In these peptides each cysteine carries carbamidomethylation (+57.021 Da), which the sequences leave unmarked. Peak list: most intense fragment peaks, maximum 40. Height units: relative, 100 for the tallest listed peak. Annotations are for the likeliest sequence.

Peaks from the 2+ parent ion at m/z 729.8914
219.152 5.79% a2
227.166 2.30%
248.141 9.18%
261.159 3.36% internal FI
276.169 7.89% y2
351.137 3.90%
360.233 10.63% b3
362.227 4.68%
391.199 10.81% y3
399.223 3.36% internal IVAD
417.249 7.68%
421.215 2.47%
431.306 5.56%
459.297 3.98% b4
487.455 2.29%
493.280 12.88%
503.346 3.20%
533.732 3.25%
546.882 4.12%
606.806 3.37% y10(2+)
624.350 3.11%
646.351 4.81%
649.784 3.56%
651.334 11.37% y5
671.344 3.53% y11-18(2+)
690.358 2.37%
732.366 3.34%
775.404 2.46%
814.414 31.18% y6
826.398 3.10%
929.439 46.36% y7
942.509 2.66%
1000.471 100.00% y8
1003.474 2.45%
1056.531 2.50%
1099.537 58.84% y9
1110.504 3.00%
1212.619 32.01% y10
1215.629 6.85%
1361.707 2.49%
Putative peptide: VFIVADYFIDTR
Match confidence: very strong
Chemical formula: C70H103N15O19
Calculated mass: 1457.7555 Da
Precursor mass error: +8.8 ppm
Stretches of unproven order: V1-F2, F8-I9, T11-R12

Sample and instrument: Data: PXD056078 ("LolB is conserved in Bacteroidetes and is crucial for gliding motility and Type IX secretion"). Origin (species): Flavobacterium johnsoniae. Digestion: trypsin. Spectra from timsTOF Pro.